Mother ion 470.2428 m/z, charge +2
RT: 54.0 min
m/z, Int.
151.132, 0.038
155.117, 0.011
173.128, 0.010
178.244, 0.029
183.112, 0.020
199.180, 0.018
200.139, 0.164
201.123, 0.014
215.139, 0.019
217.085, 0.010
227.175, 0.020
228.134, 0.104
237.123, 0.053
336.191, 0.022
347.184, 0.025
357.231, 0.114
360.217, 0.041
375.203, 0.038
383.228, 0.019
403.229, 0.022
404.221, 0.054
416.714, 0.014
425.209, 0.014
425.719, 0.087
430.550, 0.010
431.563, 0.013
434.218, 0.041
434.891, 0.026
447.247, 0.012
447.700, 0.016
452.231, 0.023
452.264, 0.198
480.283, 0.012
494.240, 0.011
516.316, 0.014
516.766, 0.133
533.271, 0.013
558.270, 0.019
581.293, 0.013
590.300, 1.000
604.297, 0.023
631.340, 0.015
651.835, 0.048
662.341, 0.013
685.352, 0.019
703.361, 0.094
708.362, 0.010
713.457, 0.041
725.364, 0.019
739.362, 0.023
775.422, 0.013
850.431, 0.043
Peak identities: 237.123 [y2 +FA], 336.191 [y3 +V], 739.362 [y7], 201.123 [b2 +SL], 604.297 [b6], 703.361 [b7 +V], 850.431 [b8 +F], 533.271 [y5-H2O], 183.112 [b2-H2O], 685.352 [b7-H2O], 173.128 [a2]
Possible peptides:
1. SLSTTNVFA	90%
Modifications: none; Calculated mass: 938.4709 Da; Precursor mass error: +0.1 ppm; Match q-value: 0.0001; From protein: DNA damage-binding protein 1 (DDB1, Q16531); Position in protein: 643-651; Species: Homo sapiens; Order not fixed by the main ion series: S1-L2, S3-N6

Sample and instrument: Organism of origin: Homo sapiens. A protease was not used on the sample before the peptides were measured. MS2 fragmentation method: CID.